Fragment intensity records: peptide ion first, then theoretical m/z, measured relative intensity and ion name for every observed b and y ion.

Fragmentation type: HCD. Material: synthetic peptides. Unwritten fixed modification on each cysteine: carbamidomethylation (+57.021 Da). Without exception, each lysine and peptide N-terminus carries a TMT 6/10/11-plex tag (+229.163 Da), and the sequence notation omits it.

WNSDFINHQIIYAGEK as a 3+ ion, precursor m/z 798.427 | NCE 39
[
796.440:100 <y_5>
1106.547:95 <b_7>
686.336:93 <b_9++>
732.351:91 <b_4>
622.307:84 <b_8++>
909.524:81 <y_6>
562.340:79 <y_3>
879.420:75 <b_5>
633.377:72 <y_4>
376.276:56 <y_1>
992.504:52 <b_6>
1022.608:42 <y_7>
742.878:28 <b_10++>
505.318:19 <y_2>
1150.667:11 <y_8>
416.250:9 <b_1>
530.292:9 <b_2>
1243.606:9 <b_8>
799.420:6 <b_11++>
617.324:5 <b_3>
]

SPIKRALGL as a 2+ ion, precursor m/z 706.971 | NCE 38
[
317.202:100 <b_1>
1096.740:79 <y_8>
548.874:56 <y_8++>
520.853:40 <b_5++>
612.913:31 <b_7++>
641.424:28 <b_8++>
556.371:20 <b_6++>
500.347:11 <y_7++>
529.346:11 <y_5>
886.604:11 <y_6>
527.339:10 <b_3>
442.802:6 <b_4++>
884.597:6 <b_4>
999.688:4 <y_7>
189.123:2 <y_2>
]

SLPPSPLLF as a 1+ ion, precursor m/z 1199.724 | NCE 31
[
770.445:100 <y_7>
430.286:42 <b_2>
711.424:22 <b_5>
317.202:14 <b_1>
921.561:14 <b_7>
1034.645:14 <b_8>
527.339:10 <b_3>
489.307:6 <y_4>
883.529:4 <y_8>
673.392:3 <y_6>
279.170:1 <y_2>
576.339:1 <y_5>
]

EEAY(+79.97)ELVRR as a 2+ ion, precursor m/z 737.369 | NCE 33
[
175.119:100 <y_1>
650.313:33 <b_8++>
1299.618:33 <b_8>
359.213:32 <b_1>
488.255:24 <b_2>
931.365:19 <b_5>
543.373:18 <y_4>
331.220:15 <y_2>
986.482:14 <y_7>
1115.525:12 <y_8>
1044.449:11 <b_6>
1143.517:11 <b_7>
559.292:9 <b_3>
430.288:5 <y_3>
802.322:5 <b_4>
915.445:4 <y_6>
558.266:2 <y_8++>
672.415:2 <y_5>
]

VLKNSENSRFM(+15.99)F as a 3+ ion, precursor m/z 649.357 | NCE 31
[
565.353:100 <b_6++>
329.239:75 <b_1>
400.294:66 <b_3++>
457.315:51 <b_4++>
500.831:39 <b_5++>
313.122:27 <y_2>
166.086:24 <y_1>
665.890:24 <b_8++>
442.323:20 <b_2>
752.874:15 <y_10++>
460.190:12 <y_3>
817.366:12 <y_6>
703.323:7 <y_5>
743.941:5 <b_9++>
946.409:5 <y_7>
1033.441:5 <y_8>
1147.484:3 <y_9>
]

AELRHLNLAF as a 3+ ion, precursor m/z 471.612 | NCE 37
[
532.314:100 <b_7++>
166.086:19 <y_1>
418.751:16 <b_5++>
475.293:16 <b_6++>
588.856:13 <b_8++>
430.250:7 <b_2>
350.221:5 <b_4++>
624.375:4 <b_9++>
699.435:3 <b_4>
1063.621:3 <b_7>
237.123:2 <y_2>
301.207:2 <b_1>
543.334:2 <b_3>
]

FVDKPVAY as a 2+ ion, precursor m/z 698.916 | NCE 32
[
591.334:100 <b_3>
806.497:65 <y_5>
572.860:62 <b_6++>
608.379:61 <b_7++>
474.800:41 <b_4++>
377.239:29 <b_1>
1020.593:21 <y_7>
921.524:18 <y_6>
523.326:16 <b_5++>
476.307:15 <b_2>
948.592:7 <b_4>
449.239:6 <y_4>
253.118:3 <y_2>
182.081:2 <y_1>
]

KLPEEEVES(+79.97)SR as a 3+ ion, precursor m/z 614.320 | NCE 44
[
294.218:100 <b_1++>
175.119:89 <y_1>
592.850:79 <b_6++>
528.329:59 <b_5++>
350.760:54 <b_2++>
463.807:45 <b_4++>
262.151:39 <y_2>
587.428:32 <b_1>
642.384:10 <b_7++>
700.512:10 <b_2>
399.286:7 <b_3++>
706.906:4 <b_8++>
1184.693:4 <b_6>
]

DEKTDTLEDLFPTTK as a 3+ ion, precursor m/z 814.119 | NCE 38
[
753.390:100 <b_9++>
675.424:77 <y_4>
524.290:47 <b_5++>
376.276:30 <y_1>
477.323:21 <y_2>
578.371:19 <y_3>
809.932:16 <b_10++>
822.492:13 <y_5>
695.877:12 <b_8++>
338.216:10 <y_4++>
574.814:10 <b_6++>
754.906:10 <y_11++>
345.197:8 <b_1>
631.356:8 <b_7++>
883.467:4 <b_11++>
935.576:4 <y_6>
1505.774:4 <b_9>
416.252:3 <b_3++>
474.240:3 <b_2>
1047.572:3 <b_5>
1048.580:3 <y_14++>
411.750:2 <y_5++>
697.392:2 <y_10++>
1050.603:2 <y_7>
1148.620:2 <b_6>
466.776:1 <b_4++>
931.993:1 <b_12++>
1179.646:1 <y_8>
]

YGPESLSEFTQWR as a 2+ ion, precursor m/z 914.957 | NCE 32
[
1436.680:100 <y_12>
393.234:99 <b_1>
175.119:75 <y_1>
450.255:62 <b_2>
1092.541:60 <b_8>
1153.564:49 <y_9>
676.350:48 <b_4>
737.373:44 <y_5>
1379.659:42 <y_11>
876.466:35 <b_6>
763.382:31 <b_5>
953.448:29 <y_7>
1239.609:26 <b_9>
963.498:24 <b_7>
1468.716:20 <b_11>
1340.657:18 <b_10>
1654.795:18 <b_12>
1066.532:15 <y_8>
866.416:14 <y_6>
361.198:13 <y_2>
590.305:12 <y_4>
489.257:9 <y_3>
1282.606:6 <y_10>
547.308:2 <b_3>
]